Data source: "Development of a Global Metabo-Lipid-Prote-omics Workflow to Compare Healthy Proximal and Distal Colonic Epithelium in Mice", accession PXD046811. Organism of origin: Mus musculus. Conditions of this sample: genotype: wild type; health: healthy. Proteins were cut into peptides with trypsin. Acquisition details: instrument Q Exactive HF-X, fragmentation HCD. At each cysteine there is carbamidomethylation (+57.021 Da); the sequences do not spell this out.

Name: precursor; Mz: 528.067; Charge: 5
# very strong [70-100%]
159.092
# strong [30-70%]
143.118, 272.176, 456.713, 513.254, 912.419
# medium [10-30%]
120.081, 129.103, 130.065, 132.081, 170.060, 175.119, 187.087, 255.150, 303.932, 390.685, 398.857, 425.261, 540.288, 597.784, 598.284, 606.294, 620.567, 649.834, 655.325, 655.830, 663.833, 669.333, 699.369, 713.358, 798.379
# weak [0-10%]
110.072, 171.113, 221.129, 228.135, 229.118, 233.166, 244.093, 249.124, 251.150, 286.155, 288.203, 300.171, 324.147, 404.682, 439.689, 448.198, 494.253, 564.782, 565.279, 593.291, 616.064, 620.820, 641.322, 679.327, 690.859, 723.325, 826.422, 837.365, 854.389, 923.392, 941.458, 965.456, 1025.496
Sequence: GIWHNDNKTFLVWINEEDHLR [0.99]
Elemental formula: C120H174N34O34
Calculated monoisotopic mass: 2635.2932 Da
Explained intensity: 70%
Taxon: Mus musculus
Precursor neutral mass: 2635.299 Da
Peak assignments:
110.07 immonium H
120.08 immonium F
143.12 a2
159.09 immonium W
171.11 b2
175.12 y1
221.13 internal TF-CO
228.14 internal IN
244.09 internal NE
249.12 internal TF
251.15 internal HL
272.18 internal IW-CO
286.16 internal VW
288.20 y2
300.17 internal IW
324.15 internal WH
390.69 y6-H2O 2+
425.26 y3
448.20 y7-NH3 2+
456.71 y7 2+
494.25 b4
513.25 y8 2+
540.29 y4
597.78 y9-NH3 2+
598.28 b10-H2O 2+
606.29 y9 2+
655.33 b11-NH3 2+
655.83 y10 2+
663.83 b11 2+
669.33 y5
723.33 b6
798.38 y6
837.37 b7
912.42 y7
965.46 b8
1025.50 y8